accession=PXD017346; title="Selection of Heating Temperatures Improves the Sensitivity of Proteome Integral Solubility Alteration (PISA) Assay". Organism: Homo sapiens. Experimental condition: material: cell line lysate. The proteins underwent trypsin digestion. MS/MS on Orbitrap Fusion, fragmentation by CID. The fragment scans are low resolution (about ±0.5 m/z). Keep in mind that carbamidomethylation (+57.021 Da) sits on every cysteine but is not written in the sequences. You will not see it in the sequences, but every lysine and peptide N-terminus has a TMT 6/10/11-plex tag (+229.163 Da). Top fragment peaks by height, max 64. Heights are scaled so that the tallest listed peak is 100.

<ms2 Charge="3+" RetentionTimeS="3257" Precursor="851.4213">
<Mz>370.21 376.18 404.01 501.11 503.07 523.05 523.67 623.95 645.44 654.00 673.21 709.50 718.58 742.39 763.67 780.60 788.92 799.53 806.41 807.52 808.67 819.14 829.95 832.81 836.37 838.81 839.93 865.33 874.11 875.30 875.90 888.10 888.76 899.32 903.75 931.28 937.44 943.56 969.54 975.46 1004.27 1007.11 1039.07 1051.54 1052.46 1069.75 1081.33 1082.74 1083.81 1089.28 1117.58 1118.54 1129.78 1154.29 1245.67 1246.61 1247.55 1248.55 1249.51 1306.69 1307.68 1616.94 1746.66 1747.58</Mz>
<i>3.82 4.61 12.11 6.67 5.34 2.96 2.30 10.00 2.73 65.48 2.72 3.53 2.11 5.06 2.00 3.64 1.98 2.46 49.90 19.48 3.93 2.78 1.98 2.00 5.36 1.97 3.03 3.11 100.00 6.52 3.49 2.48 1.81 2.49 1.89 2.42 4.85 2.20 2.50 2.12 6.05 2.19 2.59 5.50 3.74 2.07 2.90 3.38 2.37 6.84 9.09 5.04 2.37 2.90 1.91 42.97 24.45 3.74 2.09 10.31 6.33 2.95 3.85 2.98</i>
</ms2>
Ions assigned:
376.18 → y1
806.41 → y4
404.01 → y4^2
937.44 → y5
1051.54 → y6
1306.69 → y9
654.00 → y9^2
718.58 → y10^2
1004.27 → b7
1117.58 → b8
1246.61 → b9
623.95 → b9^2
1746.66 → b14
874.11 → b14^2
807.52 → y4 isotope
1052.46 → y6 isotope
1118.54 → b8 isotope
1247.55 → b9 isotope
1307.68 → y9 isotope
1747.58 → b14 isotope
Peptide call: GWNGDNMLEPSANMPWFK 99%
PTMs: only the fixed ones
Precursor error: +1.1 ppm
Cleavages seen: 7 of 17
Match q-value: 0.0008
Measured neutral mass: 2551.242 Da
Cleavage: one end was not made by the enzyme
Residues the ladder does not order: G1-M7, P10-A12, P15-F17